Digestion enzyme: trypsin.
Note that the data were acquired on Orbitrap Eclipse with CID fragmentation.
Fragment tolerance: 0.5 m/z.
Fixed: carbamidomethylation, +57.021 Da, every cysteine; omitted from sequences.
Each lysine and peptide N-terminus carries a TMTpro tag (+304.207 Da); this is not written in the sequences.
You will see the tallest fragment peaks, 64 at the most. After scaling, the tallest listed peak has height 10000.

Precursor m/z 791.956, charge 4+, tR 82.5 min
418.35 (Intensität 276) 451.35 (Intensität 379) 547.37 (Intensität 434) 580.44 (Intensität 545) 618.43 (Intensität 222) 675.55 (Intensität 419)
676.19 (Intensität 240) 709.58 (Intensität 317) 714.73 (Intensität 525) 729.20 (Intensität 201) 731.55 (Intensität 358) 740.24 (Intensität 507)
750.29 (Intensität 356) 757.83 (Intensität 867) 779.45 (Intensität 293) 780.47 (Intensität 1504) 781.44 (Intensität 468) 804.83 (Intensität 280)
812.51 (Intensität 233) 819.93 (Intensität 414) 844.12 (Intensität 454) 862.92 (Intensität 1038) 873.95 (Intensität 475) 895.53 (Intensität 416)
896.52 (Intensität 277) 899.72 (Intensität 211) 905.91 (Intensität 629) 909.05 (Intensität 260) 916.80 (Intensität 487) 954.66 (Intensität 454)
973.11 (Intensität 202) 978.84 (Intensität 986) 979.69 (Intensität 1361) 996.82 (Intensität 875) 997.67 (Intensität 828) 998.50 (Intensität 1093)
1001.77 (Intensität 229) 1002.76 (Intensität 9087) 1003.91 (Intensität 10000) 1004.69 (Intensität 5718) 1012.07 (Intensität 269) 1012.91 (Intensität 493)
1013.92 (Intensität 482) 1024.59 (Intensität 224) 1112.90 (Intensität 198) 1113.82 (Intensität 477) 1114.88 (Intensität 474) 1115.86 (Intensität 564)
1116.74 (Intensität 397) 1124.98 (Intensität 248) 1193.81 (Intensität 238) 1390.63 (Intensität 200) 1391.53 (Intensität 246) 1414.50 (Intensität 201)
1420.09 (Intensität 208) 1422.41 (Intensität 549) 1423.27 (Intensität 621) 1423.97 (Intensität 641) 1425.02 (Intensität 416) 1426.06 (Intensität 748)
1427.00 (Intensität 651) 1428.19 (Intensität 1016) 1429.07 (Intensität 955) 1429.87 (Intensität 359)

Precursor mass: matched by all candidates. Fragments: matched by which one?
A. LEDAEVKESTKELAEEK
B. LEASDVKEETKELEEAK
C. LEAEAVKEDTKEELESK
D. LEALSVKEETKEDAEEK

D, that is, LEALSVKEETKEDAEEK. The matched b and y ions number 13 for A, 11 for B, 15 for C and 26 for D.

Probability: 99%
Explained peaks: 418.35 -> b1, 451.35 -> y1, 547.37 -> b2, 580.44 -> y2, 618.43 -> b3, 709.58 -> y3, 731.55 -> b4, 757.83 -> b12 3+, 779.45 -> y8 2+, 780.47 -> y4, 781.44 -> y4 13C, 862.92 -> b15 3+, 895.53 -> y5, 896.52 -> y5 13C, 1024.59 -> y6